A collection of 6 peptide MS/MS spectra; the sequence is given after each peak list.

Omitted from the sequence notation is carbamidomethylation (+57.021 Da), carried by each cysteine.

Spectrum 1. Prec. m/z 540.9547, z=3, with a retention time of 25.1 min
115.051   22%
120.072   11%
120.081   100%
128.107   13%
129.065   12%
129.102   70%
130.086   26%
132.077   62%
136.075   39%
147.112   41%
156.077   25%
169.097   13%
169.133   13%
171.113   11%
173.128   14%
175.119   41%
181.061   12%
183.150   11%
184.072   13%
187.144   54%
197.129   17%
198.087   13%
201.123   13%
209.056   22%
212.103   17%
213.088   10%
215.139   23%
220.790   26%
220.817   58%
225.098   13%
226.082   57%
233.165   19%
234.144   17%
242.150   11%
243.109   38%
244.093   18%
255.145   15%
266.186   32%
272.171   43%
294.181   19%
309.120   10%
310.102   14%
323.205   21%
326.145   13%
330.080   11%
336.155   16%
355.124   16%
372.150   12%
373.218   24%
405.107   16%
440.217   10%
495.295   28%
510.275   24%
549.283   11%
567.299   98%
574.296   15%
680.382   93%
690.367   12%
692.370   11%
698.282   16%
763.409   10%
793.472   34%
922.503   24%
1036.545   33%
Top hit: NQTLQNEILGHTPR - very strong, 99%
Error: +2.7 ppm
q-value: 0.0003
Ions assigned: 175.119 is y1 | 272.171 is y2 | 373.218 is y3 | 510.275 is y4 | 567.299 is y5 | 680.382 is y6 | 793.472 is y7 | 922.503 is y8 | 1036.545 is y9 | 243.109 is b2 | 255.145 is y2-NH3 | 549.283 is y5-H2O | 574.296 is y10-NH3 2+ | 225.098 is b2-H2O | 226.082 is b2-NH3 | 326.145 is b3-H2O | 440.217 is b4-NH3 | 372.150 is int. QNE

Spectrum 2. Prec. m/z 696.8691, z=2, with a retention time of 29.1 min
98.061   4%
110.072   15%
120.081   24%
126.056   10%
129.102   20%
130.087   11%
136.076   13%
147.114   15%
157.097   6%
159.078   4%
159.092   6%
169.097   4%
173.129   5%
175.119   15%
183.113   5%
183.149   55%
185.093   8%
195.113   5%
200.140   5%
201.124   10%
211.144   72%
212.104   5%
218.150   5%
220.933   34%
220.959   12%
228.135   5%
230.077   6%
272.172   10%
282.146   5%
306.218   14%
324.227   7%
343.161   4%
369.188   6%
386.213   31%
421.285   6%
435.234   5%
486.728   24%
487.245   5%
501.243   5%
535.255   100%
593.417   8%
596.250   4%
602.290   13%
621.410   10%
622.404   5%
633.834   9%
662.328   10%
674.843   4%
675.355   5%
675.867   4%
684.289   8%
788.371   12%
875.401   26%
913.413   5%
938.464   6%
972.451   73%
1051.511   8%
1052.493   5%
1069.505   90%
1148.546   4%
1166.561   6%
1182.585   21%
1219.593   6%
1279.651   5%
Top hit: IPLPPSWTDNPR - very strong, 99%
Error: +2.8 ppm
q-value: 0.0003
Ions assigned: 175.119 is y1 | 272.172 is y2 | 386.213 is y3 | 501.243 is y4 | 602.290 is y5 | 788.371 is y6 | 875.401 is y7 | 972.451 is y8 | 486.728 is y8 2+ | 1069.505 is y9 | 535.255 is y9 2+ | 1182.585 is y10 | 1279.651 is y11 | 211.144 is b2 | 324.227 is b3 | 421.285 is b4 | 369.188 is y3-NH3 | 1051.511 is y9-H2O | 1052.493 is y9-NH3 | 306.218 is b3-H2O | 183.149 is a2 | 157.097 is int. PS-CO | 185.093 is int. PS | 195.113 is int. PP | 212.104 is int. NP | 230.077 is int. DN | 282.146 is int. PPS | 159.092 is immonium W

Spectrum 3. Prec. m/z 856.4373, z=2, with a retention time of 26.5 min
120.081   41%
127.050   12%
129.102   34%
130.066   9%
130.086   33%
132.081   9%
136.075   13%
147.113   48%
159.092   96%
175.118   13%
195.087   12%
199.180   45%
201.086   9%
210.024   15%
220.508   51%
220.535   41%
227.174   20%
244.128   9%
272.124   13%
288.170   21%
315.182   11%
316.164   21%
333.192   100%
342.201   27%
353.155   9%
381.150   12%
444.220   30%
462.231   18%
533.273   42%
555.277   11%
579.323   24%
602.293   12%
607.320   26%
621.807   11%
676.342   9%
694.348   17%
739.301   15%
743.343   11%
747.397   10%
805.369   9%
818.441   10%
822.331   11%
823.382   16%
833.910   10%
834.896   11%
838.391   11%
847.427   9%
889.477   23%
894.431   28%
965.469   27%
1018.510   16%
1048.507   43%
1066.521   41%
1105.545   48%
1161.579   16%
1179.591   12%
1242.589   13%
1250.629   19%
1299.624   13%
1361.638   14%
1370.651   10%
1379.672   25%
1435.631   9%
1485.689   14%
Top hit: LIDAGHSEAATIAEWK - very strong, 99%
Error: +1.4 ppm
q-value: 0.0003
Ions assigned: 147.113 is y1 | 333.192 is y2 | 462.231 is y3 | 533.273 is y4 | 747.397 is y6 | 818.441 is y7 | 889.477 is y8 | 1018.510 is y9 | 1105.545 is y10 | 1242.589 is y11 | 621.807 is y11 2+ | 1299.624 is y12 | 1370.651 is y13 | 1485.689 is y14 | 743.343 is y14 2+ | 227.174 is b2 | 342.201 is b3 | 607.320 is b6 | 694.348 is b7 | 823.382 is b8 | 894.431 is b9 | 965.469 is b10 | 1066.521 is b11 | 1179.591 is b12 | 1250.629 is b13 | 1379.672 is b14 | 129.102 is y1-H2O | 130.086 is y1-NH3 | 315.182 is y2-H2O | 316.164 is y2-NH3 | 444.220 is y3-H2O | 676.342 is b7-H2O | 805.369 is b8-H2O | 1048.507 is b11-H2O | 1161.579 is b12-H2O | 1361.638 is b14-H2O | 199.180 is a2 | 579.323 is a6 | 847.427 is p-H2O 2+ | 195.087 is int. GH | 201.086 is int. EA | 244.128 is int. AAT | 272.124 is int. EAA | 353.155 is int. AGHS | 381.150 is int. DAGH | 159.092 is immonium W

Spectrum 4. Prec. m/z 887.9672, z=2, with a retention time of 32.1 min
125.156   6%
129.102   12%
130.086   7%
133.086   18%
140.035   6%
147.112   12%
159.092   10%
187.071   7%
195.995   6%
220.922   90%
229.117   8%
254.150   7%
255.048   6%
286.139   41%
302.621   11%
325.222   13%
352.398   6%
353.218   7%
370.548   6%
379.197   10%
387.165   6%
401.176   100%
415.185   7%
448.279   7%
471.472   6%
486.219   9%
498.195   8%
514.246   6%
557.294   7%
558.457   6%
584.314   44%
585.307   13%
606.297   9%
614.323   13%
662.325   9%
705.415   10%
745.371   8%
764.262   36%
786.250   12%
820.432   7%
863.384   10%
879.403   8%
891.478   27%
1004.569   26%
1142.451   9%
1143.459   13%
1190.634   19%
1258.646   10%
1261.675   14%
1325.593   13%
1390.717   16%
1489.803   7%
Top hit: ADVVEAWIADKETSLK - very strong, 99%
Error: +2.8 ppm
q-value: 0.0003
Ions assigned: 147.112 is y1 | 448.279 is y4 | 705.415 is y6 | 820.432 is y7 | 891.478 is y8 | 1004.569 is y9 | 1190.634 is y10 | 1261.675 is y11 | 1390.717 is y12 | 1489.803 is y13 | 187.071 is b2 | 286.139 is b3 | 514.246 is b5 | 129.102 is y1-H2O | 130.086 is y1-NH3 | 387.165 is int. EAW | 159.092 is immonium W

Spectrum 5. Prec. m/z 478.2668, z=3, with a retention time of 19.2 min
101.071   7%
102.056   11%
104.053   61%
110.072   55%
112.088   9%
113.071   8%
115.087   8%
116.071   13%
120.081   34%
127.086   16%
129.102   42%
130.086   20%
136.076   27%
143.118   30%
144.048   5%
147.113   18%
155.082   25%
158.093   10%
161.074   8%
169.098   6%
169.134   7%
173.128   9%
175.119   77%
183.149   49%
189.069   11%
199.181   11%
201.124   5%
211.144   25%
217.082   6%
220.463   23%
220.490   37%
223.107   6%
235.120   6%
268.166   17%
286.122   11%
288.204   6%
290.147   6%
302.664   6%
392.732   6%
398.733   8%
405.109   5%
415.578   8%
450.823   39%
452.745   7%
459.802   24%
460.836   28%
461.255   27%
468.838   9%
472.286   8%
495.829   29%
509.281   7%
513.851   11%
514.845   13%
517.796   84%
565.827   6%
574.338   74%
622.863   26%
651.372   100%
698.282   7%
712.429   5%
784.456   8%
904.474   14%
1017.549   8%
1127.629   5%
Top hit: MGPLINRPHLER - very strong, 99%
Error: +1.2 ppm
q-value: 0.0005
Ions assigned: 175.119 is y1 | 461.255 is y7 2+ | 517.796 is y8 2+ | 574.338 is y9 2+ | 622.863 is y10 2+ | 415.578 is y10 3+ | 651.372 is y11 2+ | 189.069 is b2 | 286.122 is b3 | 158.093 is y1-NH3 | 904.474 is y7-NH3 | 452.745 is y7-NH3 2+ | 1017.549 is y8-NH3 | 509.281 is y8-NH3 2+ | 565.827 is y9-NH3 2+ | 161.074 is a2 | 127.086 is int. GP-CO | 155.082 is int. GP | 183.149 is int. PL-CO | 211.144 is int. PL | 235.120 is int. PH | 268.166 is int. GPL | 102.056 is immonium E | 104.053 is immonium M | 110.072 is immonium H | 112.088 is immonium R-NH3

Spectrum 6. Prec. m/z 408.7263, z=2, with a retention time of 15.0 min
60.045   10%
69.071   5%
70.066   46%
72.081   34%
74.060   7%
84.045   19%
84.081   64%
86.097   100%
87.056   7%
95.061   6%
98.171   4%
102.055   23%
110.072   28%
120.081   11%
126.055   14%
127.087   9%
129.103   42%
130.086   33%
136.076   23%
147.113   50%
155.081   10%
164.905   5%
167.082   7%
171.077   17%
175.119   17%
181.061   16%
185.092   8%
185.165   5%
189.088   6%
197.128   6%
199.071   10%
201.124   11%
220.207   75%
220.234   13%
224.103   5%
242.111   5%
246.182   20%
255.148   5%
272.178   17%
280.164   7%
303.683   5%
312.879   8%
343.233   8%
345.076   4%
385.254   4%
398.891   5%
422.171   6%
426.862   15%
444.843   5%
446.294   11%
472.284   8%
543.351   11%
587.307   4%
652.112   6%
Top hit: TKDEPVK - very strong, 98%
Error: -1.0 ppm
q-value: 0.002
Ions assigned: 147.113 is y1 | 246.182 is y2 | 343.233 is y3 | 472.284 is y4 | 587.307 is y5 | 129.103 is y1-H2O | 130.086 is y1-NH3 | 74.060 is a1 | 70.066 is immonium P | 72.081 is immonium V | 84.045 is immonium E-H2O | 84.081 is immonium K-NH3 | 102.055 is immonium E

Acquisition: Proteolysis: trypsin. Fragmentation by HCD; spectra measured on Q Exactive HF.